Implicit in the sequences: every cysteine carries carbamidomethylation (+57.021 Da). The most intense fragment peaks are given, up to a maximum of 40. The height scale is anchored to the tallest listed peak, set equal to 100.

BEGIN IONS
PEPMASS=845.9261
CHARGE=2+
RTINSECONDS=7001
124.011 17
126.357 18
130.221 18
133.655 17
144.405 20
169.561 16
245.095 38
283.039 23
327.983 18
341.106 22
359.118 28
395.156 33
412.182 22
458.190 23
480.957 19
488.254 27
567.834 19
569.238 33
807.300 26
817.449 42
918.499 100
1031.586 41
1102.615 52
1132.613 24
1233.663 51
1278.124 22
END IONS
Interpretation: EDNVMAITSALQTAAR [highly likely, 90%]
Formula: C69H119N21O26S
Theoretical neutral mass: 1689.8356 Da
Matched intensity: 47%
Backbone bonds with an ion: 6 of 15
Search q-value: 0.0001
Organism: Sparus aurata
Neutral mass: 1689.838 Da
Identified fragments: b3-H2O (341.106), b3 (359.118), b4 (458.190), y8 (817.449), y9 (918.499), y10 (1031.586), y11 (1102.615), y12 (1233.663)

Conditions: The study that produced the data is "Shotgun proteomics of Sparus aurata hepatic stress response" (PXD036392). Biological source: Sparus aurata. The sample was digested using trypsin. MS/MS acquired on Q Exactive.